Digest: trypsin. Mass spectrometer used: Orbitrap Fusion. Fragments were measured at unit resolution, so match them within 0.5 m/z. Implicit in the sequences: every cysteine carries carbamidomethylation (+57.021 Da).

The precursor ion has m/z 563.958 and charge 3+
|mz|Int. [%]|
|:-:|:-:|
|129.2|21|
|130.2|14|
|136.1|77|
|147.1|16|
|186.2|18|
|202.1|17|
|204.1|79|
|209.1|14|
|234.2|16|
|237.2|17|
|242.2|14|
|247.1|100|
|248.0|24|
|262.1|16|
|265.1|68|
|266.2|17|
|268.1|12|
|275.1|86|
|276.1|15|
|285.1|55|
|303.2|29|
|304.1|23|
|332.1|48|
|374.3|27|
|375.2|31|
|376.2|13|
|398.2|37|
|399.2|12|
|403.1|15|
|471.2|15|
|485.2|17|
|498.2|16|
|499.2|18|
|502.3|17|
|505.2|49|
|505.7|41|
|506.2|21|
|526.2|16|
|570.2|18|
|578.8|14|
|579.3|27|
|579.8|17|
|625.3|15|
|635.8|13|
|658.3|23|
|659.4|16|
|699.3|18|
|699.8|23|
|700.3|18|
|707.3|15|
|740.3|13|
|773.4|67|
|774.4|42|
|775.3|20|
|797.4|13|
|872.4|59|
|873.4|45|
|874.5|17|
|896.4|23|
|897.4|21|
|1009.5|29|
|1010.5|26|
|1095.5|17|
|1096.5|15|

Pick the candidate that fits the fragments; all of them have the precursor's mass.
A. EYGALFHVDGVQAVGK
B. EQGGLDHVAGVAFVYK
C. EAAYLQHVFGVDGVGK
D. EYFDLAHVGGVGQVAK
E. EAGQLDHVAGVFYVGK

A, peptide EYGALFHVDGVQAVGK.

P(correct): 99%
Annotated peaks: 147.1 is y1; 204.1 is y2; 303.2 is y3; 374.3 is y4; 502.3 is y5; 658.3 is y7; 773.4 is y8; 872.4 is y9; 1009.5 is y10; 505.2 is y10²⁺; 579.3 is y11²⁺; 635.8 is y12²⁺; 699.8 is y14²⁺; 285.1 is y3-H2O; 485.2 is y5-NH3; 275.1 is b2-H2O; 332.1 is b3-H2O; 403.1 is b4-H2O; 265.1 is a2; 136.1 is immonium Y; 774.4 is y8 M+1